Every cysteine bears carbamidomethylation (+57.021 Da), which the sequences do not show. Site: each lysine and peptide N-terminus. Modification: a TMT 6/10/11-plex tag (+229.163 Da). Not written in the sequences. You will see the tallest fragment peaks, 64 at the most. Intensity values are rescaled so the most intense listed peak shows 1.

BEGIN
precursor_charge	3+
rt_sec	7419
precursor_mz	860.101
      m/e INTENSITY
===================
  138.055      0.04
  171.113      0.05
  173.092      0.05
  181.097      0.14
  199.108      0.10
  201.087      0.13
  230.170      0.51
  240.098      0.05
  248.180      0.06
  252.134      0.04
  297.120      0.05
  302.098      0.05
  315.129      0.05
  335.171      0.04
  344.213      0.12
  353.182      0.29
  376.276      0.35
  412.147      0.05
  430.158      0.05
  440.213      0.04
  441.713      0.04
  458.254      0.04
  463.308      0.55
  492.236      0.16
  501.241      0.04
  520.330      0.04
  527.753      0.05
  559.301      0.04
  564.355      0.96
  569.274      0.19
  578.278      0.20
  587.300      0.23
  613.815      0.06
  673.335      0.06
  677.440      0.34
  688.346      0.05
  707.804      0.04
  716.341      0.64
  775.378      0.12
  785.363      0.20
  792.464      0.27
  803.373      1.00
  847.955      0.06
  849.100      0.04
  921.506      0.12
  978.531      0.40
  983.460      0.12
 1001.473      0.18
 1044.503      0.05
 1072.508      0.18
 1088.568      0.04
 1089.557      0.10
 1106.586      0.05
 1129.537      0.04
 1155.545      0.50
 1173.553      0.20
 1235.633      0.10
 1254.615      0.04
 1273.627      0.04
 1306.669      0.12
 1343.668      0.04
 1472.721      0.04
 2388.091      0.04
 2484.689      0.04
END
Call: NNEESPTATVAEQGEDITSK
Estimated probability: 0.99
Explained intensity: 82%; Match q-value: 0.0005; Protein: Peptidyl-prolyl cis-trans isomerase FKBP5 (FKBP5, Q13451); Protein positions: 9-28; Measured neutral mass: 2577.281 Da; Residues whose order the peaks leave open: P6-T7
Peak annotations: internal-VA (171.113); internal-TA (173.092); internal-PT-H2O (181.097); internal-PT (199.108); internal-AE (201.087); tag ion (230.170); internal-EQG-H2O (297.120); internal-GED (302.098); internal-EQG (315.129); b_1 (344.213); y_1 (376.276); internal-QGED (430.158); b_2 (458.254); y_2 (463.308); a_3 (559.301); y_3 (564.355); b_3 (587.300); y_4 (677.440); a_4 (688.346); b_4 (716.341); a_5 (775.378); b_5-H2O (785.363); y_5 (792.464); b_5 (803.373); y_6 (921.506); y_7 (978.531); b_7-H2O (983.460); b_7 (1001.473); b_8 (1072.508); y_8-H2O (1088.568); y_8-NH3 (1089.557); y_8 (1106.586); b_9-H2O (1155.545); b_9 (1173.553); y_9 (1235.633); b_10-H2O (1254.615); y_10 (1306.669); b_11 (1343.668)

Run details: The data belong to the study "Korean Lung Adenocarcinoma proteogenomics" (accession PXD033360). The material is from Homo sapiens. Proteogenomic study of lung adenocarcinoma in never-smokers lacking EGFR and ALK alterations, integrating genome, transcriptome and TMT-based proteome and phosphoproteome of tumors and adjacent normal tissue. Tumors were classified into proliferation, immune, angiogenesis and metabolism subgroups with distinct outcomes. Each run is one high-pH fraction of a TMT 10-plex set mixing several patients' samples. Conditions of this sample: material: lung tissue; clinical group: never-smoker lung adenocarcinoma without EGFR or ALK alteration; extract: tryptic peptides, high-pH reversed-phase fraction, global proteome; fraction: 2. Proteolytic enzyme: trypsin. Mass spectrometer: Q Exactive. Fragmentation method: HCD.